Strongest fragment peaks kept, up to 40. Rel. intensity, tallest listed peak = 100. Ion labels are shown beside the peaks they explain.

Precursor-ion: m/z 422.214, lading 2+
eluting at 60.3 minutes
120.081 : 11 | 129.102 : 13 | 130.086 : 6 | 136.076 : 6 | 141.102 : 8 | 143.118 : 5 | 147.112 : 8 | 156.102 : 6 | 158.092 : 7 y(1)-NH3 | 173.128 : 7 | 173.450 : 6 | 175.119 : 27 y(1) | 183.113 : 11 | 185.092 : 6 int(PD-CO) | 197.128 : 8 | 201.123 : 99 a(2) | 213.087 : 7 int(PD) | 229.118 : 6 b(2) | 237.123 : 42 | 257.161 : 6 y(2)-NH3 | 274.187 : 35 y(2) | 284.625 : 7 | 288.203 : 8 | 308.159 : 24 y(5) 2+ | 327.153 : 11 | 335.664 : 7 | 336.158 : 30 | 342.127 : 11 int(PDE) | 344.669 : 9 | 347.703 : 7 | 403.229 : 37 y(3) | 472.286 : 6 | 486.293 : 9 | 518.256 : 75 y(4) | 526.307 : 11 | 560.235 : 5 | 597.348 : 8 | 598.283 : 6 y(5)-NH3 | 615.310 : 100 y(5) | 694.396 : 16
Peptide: DLPDEVR (prob. 0.99)
Formula: C35H58N10O14
Calculated monoisotopic mass: 842.4134 Da
Intensity explained: 62%
Bonds covered: 5 of 6
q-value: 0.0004
From protein: Serine/threonine-protein phosphatase 6 regulatory subunit 3 (PPP6R3, Q5H9R7)
Organism: Homo sapiens
Observed mass: 842.413 Da
Residues the ladder does not order: D1-L2

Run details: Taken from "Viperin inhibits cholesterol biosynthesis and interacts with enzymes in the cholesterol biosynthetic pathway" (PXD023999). The sample comes from Homo sapiens. Recorded for this sample: strain: HEK293T; material: cells; genotype: 3x-FLAG empty vector; treatment: anti-FLAG pull-down; extract: anti-FLAG immunoprecipitation. Digestion was done with trypsin. Instrument: Orbitrap Fusion (fragmentation by HCD).